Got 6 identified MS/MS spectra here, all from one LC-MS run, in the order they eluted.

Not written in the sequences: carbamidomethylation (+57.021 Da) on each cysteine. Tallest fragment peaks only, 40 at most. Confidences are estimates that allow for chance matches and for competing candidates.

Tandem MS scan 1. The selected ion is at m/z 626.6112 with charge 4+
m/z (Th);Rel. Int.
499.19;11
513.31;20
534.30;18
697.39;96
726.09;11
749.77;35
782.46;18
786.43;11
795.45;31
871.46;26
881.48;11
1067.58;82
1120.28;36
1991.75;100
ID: ASVATKEVKPVPTKPVTQEPTAPK
Probability: 90%
What each peak is: y5 at 513.31 | y10^2 at 534.30 | y13^2 at 697.39 | y22^3 at 782.46 | b8 at 786.43 | y15^2 at 795.45 | y8 at 871.46 | y10 at 1067.58

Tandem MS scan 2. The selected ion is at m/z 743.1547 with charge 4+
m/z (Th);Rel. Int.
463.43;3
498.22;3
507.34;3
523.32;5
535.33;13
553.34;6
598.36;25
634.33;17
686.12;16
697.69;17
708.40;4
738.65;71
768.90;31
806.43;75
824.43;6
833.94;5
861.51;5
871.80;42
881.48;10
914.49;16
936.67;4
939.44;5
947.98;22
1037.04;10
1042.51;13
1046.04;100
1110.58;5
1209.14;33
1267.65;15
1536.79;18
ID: EVKPVPTKPVTQEPTAPKEDEAPPKEK
Probability: 90%
What each peak is: internal-PVPTK at 523.32 | b5-18 at 535.33 | b5 at 553.34 | y5 at 598.36 | y11^2 at 634.33 | y25^4 at 686.12 | y19^3 at 697.69 | b13-18^2 at 708.40 | parent-18^4 at 738.65 | y14^2 at 768.90 | y22^3 at 806.43 | y15-18^2 at 824.43 | b8-18 at 861.51 | y24^3 at 871.80 | y25^3 at 914.49 | y17-17^2 at 939.44 | y17^2 at 947.98 | y19-18^2 at 1037.04 | y9 at 1042.51 | y19^2 at 1046.04 | y22^2 at 1209.14 | y11 at 1267.65 | y14 at 1536.79

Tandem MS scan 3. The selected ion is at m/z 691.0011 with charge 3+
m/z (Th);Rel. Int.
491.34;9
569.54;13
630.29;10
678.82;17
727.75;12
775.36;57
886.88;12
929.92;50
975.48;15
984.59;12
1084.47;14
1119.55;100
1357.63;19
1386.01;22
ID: IVSTAENPHM[Oxidation]SIPETESGR
Probability: 90%
What each peak is: y11^2 at 630.29 | y12^2 at 678.82 | y7 at 775.36 | y17^2 at 929.92 | y9 at 975.48 | b11-64 at 1119.55

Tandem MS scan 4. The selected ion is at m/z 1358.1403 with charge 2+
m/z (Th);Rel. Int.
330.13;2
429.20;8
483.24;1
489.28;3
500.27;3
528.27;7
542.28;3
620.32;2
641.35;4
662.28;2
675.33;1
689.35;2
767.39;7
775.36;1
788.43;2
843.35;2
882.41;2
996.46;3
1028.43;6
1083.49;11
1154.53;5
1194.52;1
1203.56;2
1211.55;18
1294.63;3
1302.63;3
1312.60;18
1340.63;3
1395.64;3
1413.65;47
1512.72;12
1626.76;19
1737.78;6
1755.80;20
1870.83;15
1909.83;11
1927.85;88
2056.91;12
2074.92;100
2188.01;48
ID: VAEEVIFGDENVTTGASNDFMQVSR
Probability: 99%
What each peak is: internal-AEE at 330.13 | b4 at 429.20 | y4 at 489.28 | a5 at 500.27 | b5 at 528.27 | y5 at 620.32 | b6 at 641.35 | y6 at 767.39 | b7 at 788.43 | y7 at 882.41 | y8 at 996.46 | y9 at 1083.49 | y10 at 1154.53 | y11-17 at 1194.52 | b11 at 1203.56 | y11 at 1211.55 | b12 at 1302.63 | y12 at 1312.60 | y13-18 at 1395.64 | y13 at 1413.65 | y14 at 1512.72 | y15 at 1626.76 | y16-18 at 1737.78 | y16 at 1755.80 | y17 at 1870.83 | y18-18 at 1909.83 | y18 at 1927.85 | y19-18 at 2056.91 | y19 at 2074.92 | y20 at 2188.01

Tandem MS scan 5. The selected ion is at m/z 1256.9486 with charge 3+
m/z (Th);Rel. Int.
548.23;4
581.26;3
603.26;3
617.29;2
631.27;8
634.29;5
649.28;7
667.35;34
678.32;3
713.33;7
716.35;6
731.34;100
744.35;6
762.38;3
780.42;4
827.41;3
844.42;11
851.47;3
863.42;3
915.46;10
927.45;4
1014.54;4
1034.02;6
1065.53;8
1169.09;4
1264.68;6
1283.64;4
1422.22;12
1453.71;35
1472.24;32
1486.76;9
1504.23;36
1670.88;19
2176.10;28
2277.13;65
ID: FVEGDTITGGDLYATVFENTLM[Oxidation]NHLVALPPDAM[Oxidation]GK
Probability: 90%
What each peak is: b5 at 548.23 | b6-18 at 631.27 | y6 at 634.29 | b6 at 649.28 | y7-64 at 667.35 | y7-18 at 713.33 | y7 at 731.34 | b7-18 at 744.35 | b7 at 762.38 | y8-17 at 827.41 | y8 at 844.42 | y9-64 at 851.47 | b8 at 863.42 | y9 at 915.46 | y17^2 at 927.45 | y10 at 1014.54 | y19^2 at 1065.53 | y12 at 1264.68 | y27^2 at 1453.71 | y28-64^2 at 1472.24 | y28^2 at 1504.23

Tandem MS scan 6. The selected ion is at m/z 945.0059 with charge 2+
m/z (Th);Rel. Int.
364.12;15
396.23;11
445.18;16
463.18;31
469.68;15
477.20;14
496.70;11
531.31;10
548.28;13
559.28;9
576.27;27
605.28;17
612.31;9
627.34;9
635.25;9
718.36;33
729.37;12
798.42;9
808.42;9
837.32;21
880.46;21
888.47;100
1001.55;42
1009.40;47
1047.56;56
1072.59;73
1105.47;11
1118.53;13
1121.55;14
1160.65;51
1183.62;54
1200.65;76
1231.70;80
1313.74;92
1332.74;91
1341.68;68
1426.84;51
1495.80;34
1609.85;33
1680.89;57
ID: VDTM[Oxidation]IIQAIGLLDDLDK
Probability: 90%
What each peak is: internal-DTM[Oxidation] at 364.12 | b4-18 at 445.18 | b4 at 463.18 | internal-DTM[Oxidation]I at 477.20 | a5 at 548.28 | b5 at 576.27 | y5 at 605.28 | y6 at 718.36 | y8 at 888.47 | b9 at 1001.55 | y10 at 1072.59 | y11-17 at 1183.62 | y11 at 1200.65 | y12 at 1313.74 | y13 at 1426.84 | b15-18 at 1609.85

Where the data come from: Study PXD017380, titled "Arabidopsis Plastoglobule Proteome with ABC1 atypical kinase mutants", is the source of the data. Sample origin: Arabidopsis thaliana. The sample: strain: Col-0; time: 2.5 weeks growth; medium: soil, 16 hour photoperiod. Proteins were digested with trypsin. Instrument: Q Exactive.